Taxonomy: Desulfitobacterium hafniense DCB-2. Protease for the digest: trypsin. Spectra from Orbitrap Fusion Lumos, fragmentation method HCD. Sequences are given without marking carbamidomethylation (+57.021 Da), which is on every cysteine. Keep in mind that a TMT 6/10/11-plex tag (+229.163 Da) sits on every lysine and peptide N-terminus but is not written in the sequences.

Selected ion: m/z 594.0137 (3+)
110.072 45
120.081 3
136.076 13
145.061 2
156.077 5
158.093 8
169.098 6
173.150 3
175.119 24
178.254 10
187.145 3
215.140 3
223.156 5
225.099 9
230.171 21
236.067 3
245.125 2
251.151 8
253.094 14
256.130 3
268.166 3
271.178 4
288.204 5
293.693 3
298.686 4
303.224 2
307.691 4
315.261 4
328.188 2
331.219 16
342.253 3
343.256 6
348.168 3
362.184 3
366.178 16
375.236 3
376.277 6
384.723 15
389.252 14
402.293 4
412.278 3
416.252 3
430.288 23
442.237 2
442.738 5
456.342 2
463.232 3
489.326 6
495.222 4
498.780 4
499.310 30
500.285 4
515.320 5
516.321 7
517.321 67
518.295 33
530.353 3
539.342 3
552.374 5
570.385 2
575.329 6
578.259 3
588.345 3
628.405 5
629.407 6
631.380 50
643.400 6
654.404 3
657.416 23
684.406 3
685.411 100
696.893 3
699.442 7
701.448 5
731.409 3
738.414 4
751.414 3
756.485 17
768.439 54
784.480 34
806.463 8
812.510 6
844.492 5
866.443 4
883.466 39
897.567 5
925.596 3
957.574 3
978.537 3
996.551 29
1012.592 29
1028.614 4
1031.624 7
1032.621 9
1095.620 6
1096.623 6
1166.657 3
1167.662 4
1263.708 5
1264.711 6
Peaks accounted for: y1 +R (175.119) | y2 +L (288.204) | y3 +T (389.252) | y4 +E (518.295) | y5 +L (631.380) | y6 +H (768.439) | y6^2+ (384.723) | y7 +D (883.466) | y7^2+ (442.237) | y8 +L (996.551) | y8^2+ (498.780) | y9 +V (1095.620) | y10 +A (1166.657) | y11 +P (1263.708) | b1 +T (331.219) | b2 +V (430.288) | b3 +S (517.321) | b5 +PA (685.411) | b6 +V (784.480) | b7 +L (897.567) | b8 +D (1012.592) | b9^2+ +H (575.329) | y1-NH3 (158.093) | y2-NH3 (271.178) | y4-H2O (500.285) | y6-NH3 (751.414) | y7-NH3 (866.443) | y8-H2O (978.537) | b2-H2O (412.278) | b3-H2O (499.310) | a1 (303.224) | a2 (402.293) | a3 (489.326) | a5 (657.416) | a6 (756.485) | int(PA) (169.098) | int(TL-CO) (187.145) | int(TL) (215.140) | int(HL-CO) (223.156) | int(DH-CO) (225.099) | int(HL) (251.151) | int(DH) (253.094) | int(SPA) (256.130) | int(PAV) (268.166) | int(VLD) (328.188) | int(LDH) (366.178) | int(DHLE) (495.222) | Imm-H (110.072) | intact tag (230.171) | y9 isotope (1096.623) | y11 isotope (1264.711)
Peptide: TVSPAVLDHLETLR
Probability: 99%
Modifications: only the fixed ones; Chemical formula: C76[13C]4H135N20[15N]O24; Precursor mass error: +5.6 ppm; Intensity explained: 79%; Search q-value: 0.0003; Protein: Formylmethanofuran dehydrogenase subunit E region (Dhaf_2992, B8FYU2); Protein positions: 97-110; Taxon: Desulfitobacterium hafniense; Termini: one end was not made by the enzyme; Order not shown by the fragments: none